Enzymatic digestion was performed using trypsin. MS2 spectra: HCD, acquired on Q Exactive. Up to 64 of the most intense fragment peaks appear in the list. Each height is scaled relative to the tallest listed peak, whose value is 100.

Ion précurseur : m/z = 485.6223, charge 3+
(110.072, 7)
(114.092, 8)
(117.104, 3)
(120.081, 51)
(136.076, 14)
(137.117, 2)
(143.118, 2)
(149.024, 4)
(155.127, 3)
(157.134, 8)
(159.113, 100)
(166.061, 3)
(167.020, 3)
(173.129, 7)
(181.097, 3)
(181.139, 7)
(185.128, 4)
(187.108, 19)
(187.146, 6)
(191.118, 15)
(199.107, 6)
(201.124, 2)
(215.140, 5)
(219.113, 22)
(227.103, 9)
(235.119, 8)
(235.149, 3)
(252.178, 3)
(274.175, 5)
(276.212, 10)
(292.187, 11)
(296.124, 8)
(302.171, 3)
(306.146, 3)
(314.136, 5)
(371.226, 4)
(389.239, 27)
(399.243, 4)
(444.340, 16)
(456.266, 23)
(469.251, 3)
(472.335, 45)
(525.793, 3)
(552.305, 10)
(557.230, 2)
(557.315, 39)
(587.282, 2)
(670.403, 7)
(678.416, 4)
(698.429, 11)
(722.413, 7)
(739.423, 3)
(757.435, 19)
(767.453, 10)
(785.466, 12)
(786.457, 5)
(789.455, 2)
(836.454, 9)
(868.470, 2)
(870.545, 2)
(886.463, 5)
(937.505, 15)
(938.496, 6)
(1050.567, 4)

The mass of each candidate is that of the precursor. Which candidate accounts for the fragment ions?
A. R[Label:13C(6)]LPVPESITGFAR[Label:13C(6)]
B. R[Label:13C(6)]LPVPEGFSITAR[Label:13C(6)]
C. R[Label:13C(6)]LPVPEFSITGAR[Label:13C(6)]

A
The counts of b and y ions that match are 12 for A, 7 for B and 7 for C.

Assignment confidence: near certain, 99%
Fragment annotation: 120.08 -> immonium F, 181.14 -> y1, 235.15 -> y2-NH3, 252.18 -> y2, 276.21 -> b2, 296.12 -> PES-H2O internal, 302.17 -> SIT internal, 306.15 -> TGF internal, 314.14 -> PES internal, 399.24 -> y3, 444.34 -> a4, 456.27 -> y4, 472.34 -> b4, 557.32 -> y5, 670.40 -> y6, 698.43 -> b6, 739.42 -> y7-H2O, 757.44 -> y7, 767.45 -> b7-H2O, 785.47 -> b7, 868.47 -> y8-H2O, 886.46 -> y8